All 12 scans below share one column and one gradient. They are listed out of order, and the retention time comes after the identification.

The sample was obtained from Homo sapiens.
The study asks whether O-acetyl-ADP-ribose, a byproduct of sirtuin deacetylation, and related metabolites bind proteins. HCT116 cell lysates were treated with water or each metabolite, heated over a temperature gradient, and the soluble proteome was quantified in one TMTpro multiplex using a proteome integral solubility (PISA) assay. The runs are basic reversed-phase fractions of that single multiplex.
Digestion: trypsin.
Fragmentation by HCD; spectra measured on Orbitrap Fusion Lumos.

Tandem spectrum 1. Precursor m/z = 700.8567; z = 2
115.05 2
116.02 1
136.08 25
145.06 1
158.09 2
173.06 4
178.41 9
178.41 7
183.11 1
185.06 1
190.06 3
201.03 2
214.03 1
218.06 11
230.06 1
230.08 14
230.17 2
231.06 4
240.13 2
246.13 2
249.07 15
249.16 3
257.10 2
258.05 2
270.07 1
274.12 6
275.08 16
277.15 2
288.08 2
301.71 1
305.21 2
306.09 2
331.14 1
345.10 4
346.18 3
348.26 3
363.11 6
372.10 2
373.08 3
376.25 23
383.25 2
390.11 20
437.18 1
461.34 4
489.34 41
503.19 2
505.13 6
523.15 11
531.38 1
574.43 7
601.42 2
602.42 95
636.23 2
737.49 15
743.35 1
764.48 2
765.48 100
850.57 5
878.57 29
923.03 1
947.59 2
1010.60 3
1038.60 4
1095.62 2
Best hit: (tmtpro)-ALLYLC(cam)GGDD
Certainty: high
Labelled peaks:
115.05 2 int(GG)
116.02 1 n/a
136.08 25 immonium Y
145.06 1 int(GD-CO)
158.09 2 n/a
173.06 4 int(GD)
178.41 9 n/a
178.41 7 n/a
183.11 1 n/a
185.06 1 n/a
190.06 3 int(C(cam)G-CO)
201.03 2 n/a
214.03 1 n/a
218.06 11 int(C(cam)G)
230.06 1 n/a
230.08 14 int(GGD)
230.17 2 n/a
231.06 4 y2-H2O+
240.13 2 n/a
246.13 2 int(LC(cam)-CO)
249.07 15 y2+
249.16 3 int(LY-CO)
257.10 2 n/a
258.05 2 n/a
270.07 1 n/a
274.12 6 int(LC(cam))
275.08 16 int(C(cam)GG)
277.15 2 int(LY)
288.08 2 y3-H2O+
301.71 1 n/a
305.21 2 tag ion
306.09 2 y3+
331.14 1 int(LC(cam)G)
345.10 4 y4-H2O+
346.18 3 n/a
348.26 3 a1+
363.11 6 y4+
372.10 2 n/a
373.08 3 n/a
376.25 23 b1+
383.25 2 n/a
390.11 20 int(C(cam)GGD)
437.18 1 int(YLC(cam))
461.34 4 a2+
489.34 41 b2+
503.19 2 n/a
505.13 6 y5-H2O+
523.15 11 y5+
531.38 1 n/a
574.43 7 a3+
601.42 2 n/a
602.42 95 b3+
636.23 2 y6+
737.49 15 a4+
743.35 1 n/a
764.48 2 n/a
765.48 100 b4+
850.57 5 a5+
878.57 29 b5+
923.03 1 n/a
947.59 2 n/a
1010.60 3 a6+
1038.60 4 b6+
1095.62 2 b7+
Eluted at 66.9 min

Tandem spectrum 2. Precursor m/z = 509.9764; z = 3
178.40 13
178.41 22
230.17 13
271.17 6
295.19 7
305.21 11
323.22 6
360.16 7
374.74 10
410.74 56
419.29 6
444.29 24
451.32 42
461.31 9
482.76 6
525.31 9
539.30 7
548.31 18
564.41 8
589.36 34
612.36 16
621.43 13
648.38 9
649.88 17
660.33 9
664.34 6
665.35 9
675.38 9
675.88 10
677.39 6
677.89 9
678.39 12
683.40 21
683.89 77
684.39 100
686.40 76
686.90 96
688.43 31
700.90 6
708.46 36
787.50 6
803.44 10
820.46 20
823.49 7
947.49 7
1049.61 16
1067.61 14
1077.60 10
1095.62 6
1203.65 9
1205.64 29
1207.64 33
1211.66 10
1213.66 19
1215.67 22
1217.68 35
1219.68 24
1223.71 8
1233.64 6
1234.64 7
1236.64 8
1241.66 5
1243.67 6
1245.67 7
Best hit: (tmtpro)-RPFDSGLK(tmtpro)
Certainty: high
Labelled peaks:
178.40 13 n/a
178.41 22 n/a
230.17 13 n/a
271.17 6 b2-NH3++
295.19 7 n/a
305.21 11 tag ion
323.22 6 n/a
360.16 7 int(PFD)
374.74 10 n/a
410.74 56 b4++
419.29 6 n/a
444.29 24 n/a
451.32 42 y1+
461.31 9 n/a
482.76 6 b6++
525.31 9 y7-H2O++
539.30 7 b7++
548.31 18 n/a
564.41 8 y2+
589.36 34 n/a
612.36 16 n/a
621.43 13 y3+
648.38 9 n/a
649.88 17 n/a
660.33 9 n/a
664.34 6 n/a
665.35 9 n/a
675.38 9 n/a
675.88 10 n/a
677.39 6 n/a
677.89 9 n/a
678.39 12 n/a
683.40 21 n/a
683.89 77 n/a
684.39 100 n/a
686.40 76 n/a
686.90 96 n/a
688.43 31 n/a
700.90 6 n/a
708.46 36 y4+
787.50 6 n/a
803.44 10 b4-NH3+
820.46 20 b4+
823.49 7 y5+
947.49 7 b6-NH3+
1049.61 16 a7+
1067.61 14 y7+
1077.60 10 b7+
1095.62 6 n/a
1203.65 9 n/a
1205.64 29 n/a
1207.64 33 n/a
1211.66 10 n/a
1213.66 19 n/a
1215.67 22 n/a
1217.68 35 n/a
1219.68 24 n/a
1223.71 8 n/a
1233.64 6 n/a
1234.64 7 n/a
1236.64 8 n/a
1241.66 5 n/a
1243.67 6 n/a
1245.67 7 n/a
Eluted at 21.0 min

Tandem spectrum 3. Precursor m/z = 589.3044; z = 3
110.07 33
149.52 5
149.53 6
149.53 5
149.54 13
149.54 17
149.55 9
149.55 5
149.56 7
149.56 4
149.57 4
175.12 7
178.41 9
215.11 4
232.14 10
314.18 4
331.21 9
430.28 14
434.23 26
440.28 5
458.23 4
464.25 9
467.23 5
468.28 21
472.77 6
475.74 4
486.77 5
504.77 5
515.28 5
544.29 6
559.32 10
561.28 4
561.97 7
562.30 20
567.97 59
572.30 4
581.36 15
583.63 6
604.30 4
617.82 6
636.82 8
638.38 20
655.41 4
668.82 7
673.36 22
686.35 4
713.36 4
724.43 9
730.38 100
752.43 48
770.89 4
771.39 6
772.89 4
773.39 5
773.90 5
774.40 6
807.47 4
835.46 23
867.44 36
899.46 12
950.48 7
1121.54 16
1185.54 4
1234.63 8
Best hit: (tmtpro)-YIGNM(ox)HGNEVVGR
Certainty: high
Labelled peaks:
110.07 33 immonium H
149.52 5 n/a
149.53 6 n/a
149.53 5 n/a
149.54 13 n/a
149.54 17 n/a
149.55 9 n/a
149.55 5 n/a
149.56 7 n/a
149.56 4 n/a
149.57 4 n/a
175.12 7 y1+
178.41 9 n/a
215.11 4 y2-NH3+
232.14 10 y2+
314.18 4 y3-NH3+
331.21 9 y3+
430.28 14 y4+
434.23 26 y8++
440.28 5 a1+
458.23 4 n/a
464.25 9 n/a
467.23 5 n/a
468.28 21 b1+
472.77 6 n/a
475.74 4 n/a
486.77 5 n/a
504.77 5 n/a
515.28 5 n/a
544.29 6 n/a
559.32 10 y5+
561.28 4 n/a
561.97 7 n/a
562.30 20 n/a
567.97 59 precursor-CH4SO+++
572.30 4 n/a
581.36 15 b2+
583.63 6 precursor-NH3+++
604.30 4 b8++
617.82 6 n/a
636.82 8 n/a
638.38 20 b3+
655.41 4 n/a
668.82 7 b9++
673.36 22 y6+
686.35 4 n/a
713.36 4 y7-NH3+
724.43 9 a4+
730.38 100 y7+
752.43 48 b4+
770.89 4 n/a
771.39 6 n/a
772.89 4 n/a
773.39 5 n/a
773.90 5 n/a
774.40 6 n/a
807.47 4 n/a
835.46 23 b5-CH4SO+
867.44 36 y8+
899.46 12 b5+
950.48 7 y9-CH4SO+
1121.54 16 y11-CH4SO+
1185.54 4 y11+
1234.63 8 y12-CH4SO+
Eluted at 11.1 min

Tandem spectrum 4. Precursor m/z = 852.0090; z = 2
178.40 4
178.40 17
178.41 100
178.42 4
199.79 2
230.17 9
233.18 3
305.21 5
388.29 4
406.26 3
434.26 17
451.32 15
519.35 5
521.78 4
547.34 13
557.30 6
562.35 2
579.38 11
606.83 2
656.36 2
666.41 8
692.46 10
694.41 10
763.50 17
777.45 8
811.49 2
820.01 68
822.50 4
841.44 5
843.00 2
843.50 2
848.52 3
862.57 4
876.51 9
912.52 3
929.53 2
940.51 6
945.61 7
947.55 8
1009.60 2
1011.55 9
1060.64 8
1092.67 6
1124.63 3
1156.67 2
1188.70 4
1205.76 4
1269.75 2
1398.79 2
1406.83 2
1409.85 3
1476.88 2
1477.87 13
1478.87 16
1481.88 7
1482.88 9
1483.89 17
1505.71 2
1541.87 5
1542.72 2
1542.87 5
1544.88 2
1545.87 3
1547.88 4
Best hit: (tmtpro)-EIFM(ox)VALQK(tmtpro)
Certainty: high
Labelled peaks:
178.40 4 n/a
178.40 17 n/a
178.41 100 n/a
178.42 4 n/a
199.79 2 n/a
230.17 9 n/a
233.18 3 n/a
305.21 5 tag ion
388.29 4 n/a
406.26 3 a1+
434.26 17 b1+
451.32 15 y1+
519.35 5 a2+
521.78 4 n/a
547.34 13 b2+
557.30 6 n/a
562.35 2 y2-NH3+
579.38 11 y2+
606.83 2 n/a
656.36 2 n/a
666.41 8 a3+
692.46 10 y3+
694.41 10 b3+
763.50 17 y4+
777.45 8 b4-CH4SO+
811.49 2 n/a
820.01 68 precursor-CH4SO++
822.50 4 n/a
841.44 5 b4+
843.00 2 precursor-H2O++
843.50 2 precursor-NH3++
848.52 3 n/a
862.57 4 y5+
876.51 9 b5-CH4SO+
912.52 3 a5+
929.53 2 n/a
940.51 6 b5+
945.61 7 y6-CH4SO+
947.55 8 b6-CH4SO+
1009.60 2 y6+
1011.55 9 b6+
1060.64 8 b7-CH4SO+
1092.67 6 y7-CH4SO+
1124.63 3 b7+
1156.67 2 y7+
1188.70 4 b8-CH4SO+
1205.76 4 y8-CH4SO+
1269.75 2 y8+
1398.79 2 n/a
1406.83 2 n/a
1409.85 3 n/a
1476.88 2 n/a
1477.87 13 n/a
1478.87 16 n/a
1481.88 7 n/a
1482.88 9 n/a
1483.89 17 n/a
1505.71 2 n/a
1541.87 5 n/a
1542.72 2 n/a
1542.87 5 n/a
1544.88 2 n/a
1545.87 3 n/a
1547.88 4 n/a
Eluted at 70.5 min

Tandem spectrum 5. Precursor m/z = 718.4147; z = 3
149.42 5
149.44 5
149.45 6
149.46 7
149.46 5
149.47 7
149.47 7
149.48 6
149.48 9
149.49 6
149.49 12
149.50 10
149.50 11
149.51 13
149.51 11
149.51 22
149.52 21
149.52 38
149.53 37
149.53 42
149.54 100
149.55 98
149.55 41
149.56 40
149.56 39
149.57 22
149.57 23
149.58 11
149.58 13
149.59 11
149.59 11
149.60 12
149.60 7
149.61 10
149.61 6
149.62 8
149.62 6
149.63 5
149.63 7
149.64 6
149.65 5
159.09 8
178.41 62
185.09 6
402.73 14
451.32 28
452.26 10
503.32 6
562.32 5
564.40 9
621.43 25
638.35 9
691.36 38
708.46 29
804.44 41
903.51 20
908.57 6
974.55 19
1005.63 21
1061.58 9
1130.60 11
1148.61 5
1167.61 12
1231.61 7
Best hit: (tmtpro)-EQEIVASSPSLSGLK(tmtpro)
Certainty: high
Labelled peaks:
149.42 5 n/a
149.44 5 n/a
149.45 6 n/a
149.46 7 n/a
149.46 5 n/a
149.47 7 n/a
149.47 7 n/a
149.48 6 n/a
149.48 9 n/a
149.49 6 n/a
149.49 12 n/a
149.50 10 n/a
149.50 11 n/a
149.51 13 n/a
149.51 11 n/a
149.51 22 n/a
149.52 21 n/a
149.52 38 n/a
149.53 37 n/a
149.53 42 n/a
149.54 100 n/a
149.55 98 n/a
149.55 41 n/a
149.56 40 n/a
149.56 39 n/a
149.57 22 n/a
149.57 23 n/a
149.58 11 n/a
149.58 13 n/a
149.59 11 n/a
149.59 11 n/a
149.60 12 n/a
149.60 7 n/a
149.61 10 n/a
149.61 6 n/a
149.62 8 n/a
149.62 6 n/a
149.63 5 n/a
149.63 7 n/a
149.64 6 n/a
149.65 5 n/a
159.09 8 n/a
178.41 62 n/a
185.09 6 n/a
402.73 14 n/a
451.32 28 y1+
452.26 10 n/a
503.32 6 y7++
562.32 5 b2+
564.40 9 y2+
621.43 25 y3+
638.35 9 n/a
691.36 38 b3+
708.46 29 y4+
804.44 41 b4+
903.51 20 b5+
908.57 6 y6+
974.55 19 b6+
1005.63 21 y7+
1061.58 9 b7+
1130.60 11 b8-H2O+
1148.61 5 b8+
1167.61 12 n/a
1231.61 7 n/a
Eluted at 52.7 min

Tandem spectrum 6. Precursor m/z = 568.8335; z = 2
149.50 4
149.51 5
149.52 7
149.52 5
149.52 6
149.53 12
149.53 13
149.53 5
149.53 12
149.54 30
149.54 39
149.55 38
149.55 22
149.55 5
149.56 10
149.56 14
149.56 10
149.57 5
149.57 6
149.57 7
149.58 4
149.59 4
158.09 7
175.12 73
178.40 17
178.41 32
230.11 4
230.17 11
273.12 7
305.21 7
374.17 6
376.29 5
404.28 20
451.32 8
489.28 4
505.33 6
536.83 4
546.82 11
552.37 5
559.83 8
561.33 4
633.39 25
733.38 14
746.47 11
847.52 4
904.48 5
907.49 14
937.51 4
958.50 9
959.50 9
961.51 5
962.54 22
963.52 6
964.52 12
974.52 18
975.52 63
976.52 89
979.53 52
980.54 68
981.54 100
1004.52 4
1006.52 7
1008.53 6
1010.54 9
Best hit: (tmtpro)-VTQLTDR
Certainty: high
Labelled peaks:
149.50 4 n/a
149.51 5 n/a
149.52 7 n/a
149.52 5 n/a
149.52 6 n/a
149.53 12 n/a
149.53 13 n/a
149.53 5 n/a
149.53 12 n/a
149.54 30 n/a
149.54 39 n/a
149.55 38 n/a
149.55 22 n/a
149.55 5 n/a
149.56 10 n/a
149.56 14 n/a
149.56 10 n/a
149.57 5 n/a
149.57 6 n/a
149.57 7 n/a
149.58 4 n/a
149.59 4 n/a
158.09 7 y1-NH3+
175.12 73 y1+
178.40 17 n/a
178.41 32 n/a
230.11 4 n/a
230.17 11 n/a
273.12 7 y2-NH3+
305.21 7 tag ion
374.17 6 y3-NH3+
376.29 5 a1+
404.28 20 b1+
451.32 8 n/a
489.28 4 n/a
505.33 6 b2+
536.83 4 n/a
546.82 11 n/a
552.37 5 n/a
559.83 8 precursor-H2O++
561.33 4 n/a
633.39 25 b3+
733.38 14 y6+
746.47 11 b4+
847.52 4 b5+
904.48 5 n/a
907.49 14 n/a
937.51 4 n/a
958.50 9 n/a
959.50 9 n/a
961.51 5 n/a
962.54 22 b6+
963.52 6 n/a
964.52 12 n/a
974.52 18 n/a
975.52 63 n/a
976.52 89 n/a
979.53 52 n/a
980.54 68 n/a
981.54 100 n/a
1004.52 4 n/a
1006.52 7 n/a
1008.53 6 n/a
1010.54 9 n/a
Eluted at 14.7 min

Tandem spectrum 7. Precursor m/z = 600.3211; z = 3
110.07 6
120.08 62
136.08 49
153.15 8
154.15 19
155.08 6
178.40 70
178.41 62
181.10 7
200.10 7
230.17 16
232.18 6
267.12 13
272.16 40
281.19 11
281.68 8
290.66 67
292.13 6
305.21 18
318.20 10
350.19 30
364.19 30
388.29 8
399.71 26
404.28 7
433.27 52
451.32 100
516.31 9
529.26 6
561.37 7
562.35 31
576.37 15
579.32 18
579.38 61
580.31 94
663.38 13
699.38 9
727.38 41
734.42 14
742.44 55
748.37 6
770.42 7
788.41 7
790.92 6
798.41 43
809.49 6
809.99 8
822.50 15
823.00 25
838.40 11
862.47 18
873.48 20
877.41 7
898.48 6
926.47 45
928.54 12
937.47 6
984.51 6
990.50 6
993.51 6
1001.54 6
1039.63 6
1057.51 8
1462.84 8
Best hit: (tmtpro)-QM(ox)FAQMYQK(tmtpro)
Certainty: high
Labelled peaks:
110.07 6 n/a
120.08 62 immonium F
136.08 49 immonium Y
153.15 8 n/a
154.15 19 n/a
155.08 6 n/a
178.40 70 n/a
178.41 62 n/a
181.10 7 n/a
200.10 7 int(AQ)
230.17 16 n/a
232.18 6 n/a
267.12 13 n/a
272.16 40 n/a
281.19 11 n/a
281.68 8 y2-NH3++
290.66 67 n/a
292.13 6 int(YQ)
305.21 18 tag ion
318.20 10 n/a
350.19 30 n/a
364.19 30 n/a
388.29 8 n/a
399.71 26 n/a
404.28 7 n/a
433.27 52 b1+
451.32 100 y1+
516.31 9 b2-CH4SO+
529.26 6 n/a
561.37 7 y2-H2O+
562.35 31 y2-NH3+
576.37 15 n/a
579.32 18 n/a
579.38 61 y2+
580.31 94 b2+
663.38 13 b3-CH4SO+
699.38 9 a3+
727.38 41 b3+
734.42 14 b4-CH4SO+
742.44 55 y3+
748.37 6 n/a
770.42 7 a4+
788.41 7 n/a
790.92 6 n/a
798.41 43 b4+
809.49 6 n/a
809.99 8 n/a
822.50 15 n/a
823.00 25 n/a
838.40 11 n/a
862.47 18 b5-CH4SO+
873.48 20 y4+
877.41 7 n/a
898.48 6 a5+
926.47 45 b5+
928.54 12 n/a
937.47 6 n/a
984.51 6 y5-NH3+
990.50 6 n/a
993.51 6 b6-CH4SO+
1001.54 6 y5+
1039.63 6 n/a
1057.51 8 b6+
1462.84 8 n/a
Eluted at 30.3 min

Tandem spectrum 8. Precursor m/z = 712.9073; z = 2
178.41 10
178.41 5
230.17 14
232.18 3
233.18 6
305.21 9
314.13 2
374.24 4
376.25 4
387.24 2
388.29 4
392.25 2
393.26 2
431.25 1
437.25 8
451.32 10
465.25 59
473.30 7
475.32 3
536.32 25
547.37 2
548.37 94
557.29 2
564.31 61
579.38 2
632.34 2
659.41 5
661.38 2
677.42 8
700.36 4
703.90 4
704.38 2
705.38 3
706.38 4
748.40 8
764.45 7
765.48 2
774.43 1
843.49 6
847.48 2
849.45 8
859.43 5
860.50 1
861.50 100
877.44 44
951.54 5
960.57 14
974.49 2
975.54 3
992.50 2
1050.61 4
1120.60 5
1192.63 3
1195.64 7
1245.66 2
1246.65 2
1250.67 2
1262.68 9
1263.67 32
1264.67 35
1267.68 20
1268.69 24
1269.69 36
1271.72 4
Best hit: (tmtpro)-C(cam)VPSEPK(tmtpro)
Certainty: high
Labelled peaks:
178.41 10 n/a
178.41 5 n/a
230.17 14 n/a
232.18 3 n/a
233.18 6 n/a
305.21 9 tag ion
314.13 2 int(PSE)
374.24 4 n/a
376.25 4 n/a
387.24 2 n/a
388.29 4 n/a
392.25 2 n/a
393.26 2 n/a
431.25 1 y5++
437.25 8 a1+
451.32 10 y1+
465.25 59 b1+
473.30 7 n/a
475.32 3 n/a
536.32 25 a2+
547.37 2 n/a
548.37 94 y2+
557.29 2 n/a
564.31 61 b2+
579.38 2 n/a
632.34 2 n/a
659.41 5 y3-H2O+
661.38 2 n/a
677.42 8 y3+
700.36 4 n/a
703.90 4 precursor-H2O++
704.38 2 n/a
705.38 3 n/a
706.38 4 n/a
748.40 8 b4+
764.45 7 y4+
765.48 2 n/a
774.43 1 n/a
843.49 6 y5-H2O+
847.48 2 n/a
849.45 8 a5+
859.43 5 b5-H2O+
860.50 1 n/a
861.50 100 y5+
877.44 44 b5+
951.54 5 n/a
960.57 14 y6+
974.49 2 b6+
975.54 3 n/a
992.50 2 n/a
1050.61 4 n/a
1120.60 5 n/a
1192.63 3 n/a
1195.64 7 n/a
1245.66 2 n/a
1246.65 2 n/a
1250.67 2 n/a
1262.68 9 n/a
1263.67 32 n/a
1264.67 35 n/a
1267.68 20 n/a
1268.69 24 n/a
1269.69 36 n/a
1271.72 4 n/a
Eluted at 12.4 min

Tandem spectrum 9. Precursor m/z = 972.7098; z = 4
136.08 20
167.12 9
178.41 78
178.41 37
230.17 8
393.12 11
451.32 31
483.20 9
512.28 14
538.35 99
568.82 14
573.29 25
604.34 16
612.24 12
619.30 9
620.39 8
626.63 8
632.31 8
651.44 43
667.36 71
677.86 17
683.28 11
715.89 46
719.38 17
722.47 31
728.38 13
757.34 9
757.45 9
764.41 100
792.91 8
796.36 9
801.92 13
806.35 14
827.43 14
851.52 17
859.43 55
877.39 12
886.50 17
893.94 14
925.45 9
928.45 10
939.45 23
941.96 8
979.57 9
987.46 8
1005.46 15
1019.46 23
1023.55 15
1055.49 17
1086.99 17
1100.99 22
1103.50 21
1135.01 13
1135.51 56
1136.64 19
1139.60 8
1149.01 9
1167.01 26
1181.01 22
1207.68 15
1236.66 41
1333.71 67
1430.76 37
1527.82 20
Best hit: (tmtpro)-TLTHEHLAM(ox)TFDC(cam)C(cam)YC(cam)PPPPC(cam)QEAISK(tmtpro)
Certainty: high
Labelled peaks:
136.08 20 immonium Y
167.12 9 n/a
178.41 78 n/a
178.41 37 n/a
230.17 8 n/a
393.12 11 n/a
451.32 31 y1+
483.20 9 int(PPC(cam)Q)
512.28 14 b6++
538.35 99 y2+
568.82 14 b7++
573.29 25 b12+++
604.34 16 b8++
612.24 12 int(PPC(cam)QE)
619.30 9 n/a
620.39 8 b3+
626.63 8 b13+++
632.31 8 n/a
651.44 43 y3+
667.36 71 y9++
677.86 17 b9++
683.28 11 int(PPC(cam)QEA)
715.89 46 y10++
719.38 17 b10-H2O++
722.47 31 y4+
728.38 13 b10++
757.34 9 n/a
757.45 9 b4+
764.41 100 y11++
792.91 8 b11-H2O++
796.36 9 n/a
801.92 13 b11++
806.35 14 n/a
827.43 14 n/a
851.52 17 y5+
859.43 55 b12++
877.39 12 n/a
886.50 17 b5+
893.94 14 n/a
925.45 9 n/a
928.45 10 n/a
939.45 23 b13++
941.96 8 n/a
979.57 9 y6+
987.46 8 n/a
1005.46 15 n/a
1019.46 23 b14++
1023.55 15 b6+
1055.49 17 n/a
1086.99 17 n/a
1100.99 22 b15++
1103.50 21 n/a
1135.01 13 n/a
1135.51 56 n/a
1136.64 19 b7+
1139.60 8 y7+
1149.01 9 n/a
1167.01 26 n/a
1181.01 22 b16++
1207.68 15 b8+
1236.66 41 y8+
1333.71 67 y9+
1430.76 37 y10+
1527.82 20 y11+
Eluted at 41.8 min

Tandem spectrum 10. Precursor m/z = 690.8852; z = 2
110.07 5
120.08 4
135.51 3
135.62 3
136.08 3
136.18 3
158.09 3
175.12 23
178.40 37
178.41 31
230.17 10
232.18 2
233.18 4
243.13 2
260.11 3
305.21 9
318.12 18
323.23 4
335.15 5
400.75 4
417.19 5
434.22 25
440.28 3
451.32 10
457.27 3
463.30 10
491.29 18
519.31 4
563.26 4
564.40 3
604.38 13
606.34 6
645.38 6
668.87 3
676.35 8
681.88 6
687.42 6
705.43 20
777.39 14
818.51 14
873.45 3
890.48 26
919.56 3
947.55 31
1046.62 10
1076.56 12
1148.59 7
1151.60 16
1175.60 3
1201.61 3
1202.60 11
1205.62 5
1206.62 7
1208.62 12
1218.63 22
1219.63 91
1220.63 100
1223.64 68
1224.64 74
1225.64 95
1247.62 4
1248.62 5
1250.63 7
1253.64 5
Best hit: (tmtpro)-WLTLEVC(cam)R
Certainty: high
Labelled peaks:
110.07 5 n/a
120.08 4 n/a
135.51 3 n/a
135.62 3 n/a
136.08 3 n/a
136.18 3 n/a
158.09 3 y1-NH3+
175.12 23 y1+
178.40 37 n/a
178.41 31 n/a
230.17 10 n/a
232.18 2 n/a
233.18 4 n/a
243.13 2 n/a
260.11 3 n/a
305.21 9 tag ion
318.12 18 y2-NH3+
323.23 4 n/a
335.15 5 y2+
400.75 4 n/a
417.19 5 y3-NH3+
434.22 25 y3+
440.28 3 n/a
451.32 10 n/a
457.27 3 int(LTLE)
463.30 10 a1+
491.29 18 b1+
519.31 4 n/a
563.26 4 y4+
564.40 3 n/a
604.38 13 b2+
606.34 6 n/a
645.38 6 n/a
668.87 3 n/a
676.35 8 y5+
681.88 6 precursor-H2O++
687.42 6 b3-H2O+
705.43 20 b3+
777.39 14 y6+
818.51 14 b4+
873.45 3 y7-NH3+
890.48 26 y7+
919.56 3 a5+
947.55 31 b5+
1046.62 10 b6+
1076.56 12 n/a
1148.59 7 n/a
1151.60 16 n/a
1175.60 3 n/a
1201.61 3 n/a
1202.60 11 n/a
1205.62 5 n/a
1206.62 7 n/a
1208.62 12 n/a
1218.63 22 n/a
1219.63 91 n/a
1220.63 100 n/a
1223.64 68 n/a
1224.64 74 n/a
1225.64 95 n/a
1247.62 4 n/a
1248.62 5 n/a
1250.63 7 n/a
1253.64 5 n/a
Eluted at 63.5 min

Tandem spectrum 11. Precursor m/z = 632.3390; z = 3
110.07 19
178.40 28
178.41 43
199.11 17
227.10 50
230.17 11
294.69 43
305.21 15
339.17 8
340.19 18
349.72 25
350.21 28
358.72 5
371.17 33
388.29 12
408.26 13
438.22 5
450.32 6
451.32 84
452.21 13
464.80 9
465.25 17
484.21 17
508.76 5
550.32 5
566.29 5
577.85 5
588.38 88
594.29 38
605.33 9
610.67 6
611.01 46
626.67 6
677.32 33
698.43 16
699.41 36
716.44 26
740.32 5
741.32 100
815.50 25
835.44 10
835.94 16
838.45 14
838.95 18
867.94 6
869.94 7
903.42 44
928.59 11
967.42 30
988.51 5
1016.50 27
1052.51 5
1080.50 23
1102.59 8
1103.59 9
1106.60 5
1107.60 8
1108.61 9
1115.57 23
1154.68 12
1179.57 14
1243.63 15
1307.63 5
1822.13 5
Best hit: (tmtpro)-C(cam)EM(ox)PELVQHK(tmtpro)
Certainty: high
Labelled peaks:
110.07 19 immonium H
178.40 28 n/a
178.41 43 n/a
199.11 17 int(PE-CO)
227.10 50 int(PE)
230.17 11 n/a
294.69 43 y2++
305.21 15 tag ion
339.17 8 n/a
340.19 18 int(PEL)
349.72 25 n/a
350.21 28 y3-NH3++
358.72 5 y3++
371.17 33 n/a
388.29 12 n/a
408.26 13 y4++
438.22 5 n/a
450.32 6 n/a
451.32 84 y1+
452.21 13 n/a
464.80 9 y5++
465.25 17 b1+
484.21 17 n/a
508.76 5 n/a
550.32 5 n/a
566.29 5 a2+
577.85 5 y7++
588.38 88 y2+
594.29 38 b2+
605.33 9 n/a
610.67 6 n/a
611.01 46 precursor-CH4SO+++
626.67 6 precursor-NH3+++
677.32 33 b3-CH4SO+
698.43 16 y3-H2O+
699.41 36 y3-NH3+
716.44 26 y3+
740.32 5 n/a
741.32 100 b3+
815.50 25 y4+
835.44 10 n/a
835.94 16 n/a
838.45 14 n/a
838.95 18 n/a
867.94 6 n/a
869.94 7 n/a
903.42 44 b5-CH4SO+
928.59 11 y5+
967.42 30 b5+
988.51 5 n/a
1016.50 27 b6-CH4SO+
1052.51 5 a6+
1080.50 23 b6+
1102.59 8 n/a
1103.59 9 n/a
1106.60 5 n/a
1107.60 8 n/a
1108.61 9 n/a
1115.57 23 b7-CH4SO+
1154.68 12 y7+
1179.57 14 b7+
1243.63 15 b8-CH4SO+
1307.63 5 b8+
1822.13 5 n/a
Eluted at 12.7 min

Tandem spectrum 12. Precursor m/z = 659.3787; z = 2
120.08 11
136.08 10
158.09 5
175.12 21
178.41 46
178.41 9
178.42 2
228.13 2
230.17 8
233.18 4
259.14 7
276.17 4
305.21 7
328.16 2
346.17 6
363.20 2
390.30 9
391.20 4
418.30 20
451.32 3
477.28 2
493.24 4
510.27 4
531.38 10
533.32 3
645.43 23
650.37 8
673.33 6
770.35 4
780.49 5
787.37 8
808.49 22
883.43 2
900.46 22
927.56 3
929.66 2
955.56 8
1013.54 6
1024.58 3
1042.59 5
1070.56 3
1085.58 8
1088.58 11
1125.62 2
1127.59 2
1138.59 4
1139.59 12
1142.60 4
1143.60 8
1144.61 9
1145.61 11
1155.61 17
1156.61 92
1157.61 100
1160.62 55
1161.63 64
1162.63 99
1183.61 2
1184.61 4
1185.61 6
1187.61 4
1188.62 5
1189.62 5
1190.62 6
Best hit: (tmtpro)-ILNYFSTR
Certainty: high
Labelled peaks:
120.08 11 immonium F
136.08 10 immonium Y
158.09 5 y1-NH3+
175.12 21 y1+
178.41 46 n/a
178.41 9 n/a
178.42 2 n/a
228.13 2 n/a
230.17 8 n/a
233.18 4 n/a
259.14 7 y2-NH3+
276.17 4 y2+
305.21 7 tag ion
328.16 2 y5-H2O++
346.17 6 y3-NH3+
363.20 2 y3+
390.30 9 a1+
391.20 4 int(LNY)
418.30 20 b1+
451.32 3 n/a
477.28 2 n/a
493.24 4 y4-NH3+
510.27 4 y4+
531.38 10 b2+
533.32 3 n/a
645.43 23 b3+
650.37 8 precursor-H2O++
673.33 6 y5+
770.35 4 y6-NH3+
780.49 5 a4+
787.37 8 y6+
808.49 22 b4+
883.43 2 y7-NH3+
900.46 22 y7+
927.56 3 a5+
929.66 2 n/a
955.56 8 b5+
1013.54 6 n/a
1024.58 3 b6-H2O+
1042.59 5 b6+
1070.56 3 n/a
1085.58 8 n/a
1088.58 11 n/a
1125.62 2 b7-H2O+
1127.59 2 n/a
1138.59 4 n/a
1139.59 12 n/a
1142.60 4 n/a
1143.60 8 n/a
1144.61 9 n/a
1145.61 11 n/a
1155.61 17 n/a
1156.61 92 n/a
1157.61 100 n/a
1160.62 55 n/a
1161.63 64 n/a
1162.63 99 n/a
1183.61 2 n/a
1184.61 4 n/a
1185.61 6 n/a
1187.61 4 n/a
1188.62 5 n/a
1189.62 5 n/a
1190.62 6 n/a
Eluted at 62.4 min